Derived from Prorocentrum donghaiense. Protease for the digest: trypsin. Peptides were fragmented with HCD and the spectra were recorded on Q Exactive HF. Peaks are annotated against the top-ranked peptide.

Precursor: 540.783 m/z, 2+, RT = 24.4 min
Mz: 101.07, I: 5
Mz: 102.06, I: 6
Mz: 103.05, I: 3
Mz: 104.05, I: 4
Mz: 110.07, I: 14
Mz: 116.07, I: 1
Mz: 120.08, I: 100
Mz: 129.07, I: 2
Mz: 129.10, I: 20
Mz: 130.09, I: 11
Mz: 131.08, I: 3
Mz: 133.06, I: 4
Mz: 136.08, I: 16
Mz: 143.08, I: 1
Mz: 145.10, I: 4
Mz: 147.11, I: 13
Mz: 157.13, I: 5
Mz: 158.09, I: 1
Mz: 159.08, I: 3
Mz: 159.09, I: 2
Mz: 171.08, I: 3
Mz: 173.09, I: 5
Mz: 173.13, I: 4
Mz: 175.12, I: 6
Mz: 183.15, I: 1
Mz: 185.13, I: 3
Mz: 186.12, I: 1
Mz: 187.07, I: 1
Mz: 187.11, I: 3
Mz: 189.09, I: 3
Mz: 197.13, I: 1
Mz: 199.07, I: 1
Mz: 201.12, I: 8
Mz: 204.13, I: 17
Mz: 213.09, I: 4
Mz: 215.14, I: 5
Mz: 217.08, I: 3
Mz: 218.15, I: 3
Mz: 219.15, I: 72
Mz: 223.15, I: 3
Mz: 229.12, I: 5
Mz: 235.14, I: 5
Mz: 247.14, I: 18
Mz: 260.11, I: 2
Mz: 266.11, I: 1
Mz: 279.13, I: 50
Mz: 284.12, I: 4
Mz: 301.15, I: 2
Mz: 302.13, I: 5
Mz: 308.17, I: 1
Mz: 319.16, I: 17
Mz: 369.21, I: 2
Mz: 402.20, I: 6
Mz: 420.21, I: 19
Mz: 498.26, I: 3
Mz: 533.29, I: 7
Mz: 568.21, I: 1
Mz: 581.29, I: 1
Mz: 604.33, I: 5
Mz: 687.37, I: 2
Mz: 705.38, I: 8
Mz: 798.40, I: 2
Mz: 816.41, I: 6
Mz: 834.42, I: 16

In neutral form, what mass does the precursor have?
1079.551 Da = 2 × (m/z − 1.00728).

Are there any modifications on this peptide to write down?
Yes, the peptide has deamidation on N8.

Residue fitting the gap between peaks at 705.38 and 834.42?
Observed difference: 129.04. Matching residue: glutamate (E). Residue mass: 129.04.

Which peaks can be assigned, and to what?
147.11 is y1 +K, 204.13 is y2 +G, 319.16 is y3 +N[Deamidated], 420.21 is y4 +T, 533.29 is y5 +L, 604.33 is y6 +A, 705.38 is y7 +T, 834.42 is y8 +E, 247.14 is b2 +FV, 129.10 is y1-H2O, 130.09 is y1-NH3, 186.12 is y2-H2O, 187.11 is y2-NH3, 301.15 is y3-H2O, 302.13 is y3-NH3, 402.20 is y4-H2O, 816.41 is y8-H2O, 219.15 is a2, 145.10 is int. TA-CO, 157.13 is int. AL-CO, 173.09 is int. TA, 185.13 is int. AL, 189.09 is int. TN[Deamidated]-CO, 197.13 is int. LT-H2O, 199.07 is int. TN[Deamidated]-H2O, 201.12 is int. VE-CO, 215.14 is int. LT, 217.08 is int. TN[Deamidated], 229.12 is int. VE, 102.06 is imm E, 120.08 is imm F

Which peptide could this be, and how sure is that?
FVETALTN[Deamidated]GK 99%

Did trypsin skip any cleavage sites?
Zero missed sites.

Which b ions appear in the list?
b2.

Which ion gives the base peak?
m/z 120.08, ion imm F, the immonium ion of phenylalanine.

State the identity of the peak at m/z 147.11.
The ion y1 accounts for m/z 147.11: the last residue (K), charge 1+.